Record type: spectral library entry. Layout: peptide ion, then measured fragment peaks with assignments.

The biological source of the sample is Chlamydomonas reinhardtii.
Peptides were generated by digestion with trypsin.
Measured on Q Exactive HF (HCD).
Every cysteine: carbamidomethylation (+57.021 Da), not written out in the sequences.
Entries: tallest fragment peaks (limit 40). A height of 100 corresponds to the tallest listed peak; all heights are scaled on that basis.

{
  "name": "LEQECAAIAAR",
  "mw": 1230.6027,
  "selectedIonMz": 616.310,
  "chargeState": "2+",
  "mz_values": [599.345,567.315,357.177,263.139,598.368,339.167,175.119,260.197,215.140,101.072,337.149,147.113,452.251,129.103,732.379,371.229,166.086,228.134,861.423,373.191,208.109,470.264,989.482,389.242,317.196,211.109,183.114,572.355,566.818,425.257,147.102,120.082,430.279,243.136,209.093,227.116,240.099,580.333,501.318,102.056],
  "intensity_values": [100.0,81.3,77.9,75.2,72.9,57.9,49.3,47.4,41.0,39.3,39.0,35.6,35.2,33.0,32.9,32.5,32.1,31.4,30.2,30.1,28.3,27.6,27.1,24.1,24.0,21.7,21.6,21.2,20.1,19.9,18.8,18.5,18.4,18.1,17.8,17.0,16.9,16.7,16.2,15.9],
  "assignment": ["","","","","","","y1","","a2","imm(Q)","","","","","y7","","","","y8","","","","y9","","y3","","","y6","","","","","y4","b2","","","","","y5","imm(E)"]
}
How sure: 99%

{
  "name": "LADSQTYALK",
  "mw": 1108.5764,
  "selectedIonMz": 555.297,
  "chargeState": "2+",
  "mz_values": [120.081,157.134,191.118,678.287,219.113,185.129,187.144,549.244,925.459,147.113,307.143,302.150,791.366,892.418,996.494,129.102,320.161,331.236,169.134,215.139,810.432,130.086,494.298,378.181,595.344,997.510,197.128,660.280,300.155,260.197,336.154,666.274,110.072,914.498,354.141,249.123,387.238,101.071,655.384,492.224],
  "intensity_values": [100.0,87.8,84.6,58.8,46.0,44.6,38.6,35.6,32.2,30.6,29.0,23.6,23.4,21.9,20.9,20.6,20.3,16.5,16.4,14.3,14.0,13.9,13.7,13.1,12.2,11.5,10.8,10.1,8.6,7.9,7.7,7.6,7.0,6.9,6.9,6.6,6.5,6.3,6.3,6.0],
  "assignment": ["","a2","","","","b2","","","y8","y1","","","","","y9","y1-H2O","","y3","","","y7","y1-NH3","y4","","y5","","","","b3","y2","TYA internal","","","","","","","imm(Q)","",""]
}
How sure: 99%